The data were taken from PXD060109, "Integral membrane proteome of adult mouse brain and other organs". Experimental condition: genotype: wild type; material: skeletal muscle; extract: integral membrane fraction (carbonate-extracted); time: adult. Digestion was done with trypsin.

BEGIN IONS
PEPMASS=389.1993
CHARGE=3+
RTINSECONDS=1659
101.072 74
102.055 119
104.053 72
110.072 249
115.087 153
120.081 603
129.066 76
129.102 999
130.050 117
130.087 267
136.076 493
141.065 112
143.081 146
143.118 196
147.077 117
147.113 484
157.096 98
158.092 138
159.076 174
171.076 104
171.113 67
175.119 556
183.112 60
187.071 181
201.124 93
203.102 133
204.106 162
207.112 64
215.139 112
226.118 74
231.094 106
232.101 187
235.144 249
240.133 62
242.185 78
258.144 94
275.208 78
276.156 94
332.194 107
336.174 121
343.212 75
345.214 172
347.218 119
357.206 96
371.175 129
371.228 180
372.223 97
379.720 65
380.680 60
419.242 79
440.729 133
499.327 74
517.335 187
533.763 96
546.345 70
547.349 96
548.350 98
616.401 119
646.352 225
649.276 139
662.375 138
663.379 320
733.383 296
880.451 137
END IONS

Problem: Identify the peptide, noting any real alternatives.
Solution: VGEFSGANKEK [99%]

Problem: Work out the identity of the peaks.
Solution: y1 147.113, y2 276.156, y6 646.352, y7 733.383, y8 880.451, y8++ 440.729, y10++ 533.763, b2 157.096, y1-NH3 130.087, a2 129.102, a3 258.144, immonium E 102.055, immonium F 120.081

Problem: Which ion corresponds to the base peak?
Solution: Ion: a2. m/z: 129.102. Corresponds to the first 2 residues (VG), charge 1+, minus CO.

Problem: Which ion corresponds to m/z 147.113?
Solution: The annotation at m/z 147.113 is y1, which stands for the last residue (K), charge 1+.